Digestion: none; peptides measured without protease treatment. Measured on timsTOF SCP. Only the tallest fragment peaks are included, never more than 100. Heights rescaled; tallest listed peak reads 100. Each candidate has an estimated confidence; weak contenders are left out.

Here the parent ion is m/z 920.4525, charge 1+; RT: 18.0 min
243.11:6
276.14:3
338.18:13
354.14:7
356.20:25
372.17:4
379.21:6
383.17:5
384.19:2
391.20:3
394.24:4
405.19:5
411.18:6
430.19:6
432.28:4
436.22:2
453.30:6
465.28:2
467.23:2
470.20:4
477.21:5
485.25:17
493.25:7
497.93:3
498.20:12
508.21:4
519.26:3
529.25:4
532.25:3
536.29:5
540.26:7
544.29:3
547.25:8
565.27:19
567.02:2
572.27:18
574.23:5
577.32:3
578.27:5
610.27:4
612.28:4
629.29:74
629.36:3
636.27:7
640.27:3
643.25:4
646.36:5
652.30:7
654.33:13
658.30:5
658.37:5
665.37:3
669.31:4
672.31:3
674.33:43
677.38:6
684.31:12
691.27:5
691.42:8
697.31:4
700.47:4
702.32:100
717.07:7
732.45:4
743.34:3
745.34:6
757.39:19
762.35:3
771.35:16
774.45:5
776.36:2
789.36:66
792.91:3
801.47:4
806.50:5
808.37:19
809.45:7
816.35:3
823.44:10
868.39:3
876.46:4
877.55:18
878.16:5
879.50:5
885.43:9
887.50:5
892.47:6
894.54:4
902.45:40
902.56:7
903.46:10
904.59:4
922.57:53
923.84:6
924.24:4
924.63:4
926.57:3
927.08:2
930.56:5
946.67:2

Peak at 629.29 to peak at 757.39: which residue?
Gap of 128.10 observed, consistent with residue mass 128.09 for lysine (K).

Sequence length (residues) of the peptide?
Number of residues: 8.

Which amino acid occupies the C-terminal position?
L/I (leucine or isoleucine).

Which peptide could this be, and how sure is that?
YKGSEHSL
Assignment confidence: high
Close rivals: none in contention

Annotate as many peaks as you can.
y3 356.20 | y5 572.27 | y6 629.29 | y7 757.39 | b4 436.22 | b5 565.27 | b6 702.32 | b7 789.36 | y3-H2O 338.18 | y4-H2O 467.23 | b5-H2O 547.25 | b6-H2O 684.31 | b7-H2O 771.35 | a6 674.33 | precursor-H2O 902.45 | SEH internal 354.14 | precursor-H2O M+1 903.46

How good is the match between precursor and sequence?
Using the theoretical m/z of 920.4472, one obtains an error of +5.7 ppm.

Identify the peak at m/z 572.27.
Peak at m/z 572.27, assigned y5: the last 5 residues (SEHSL), charge 1+.

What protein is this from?
Carbonic anhydrase 4 (CA4, P22748), residues 123 to 130.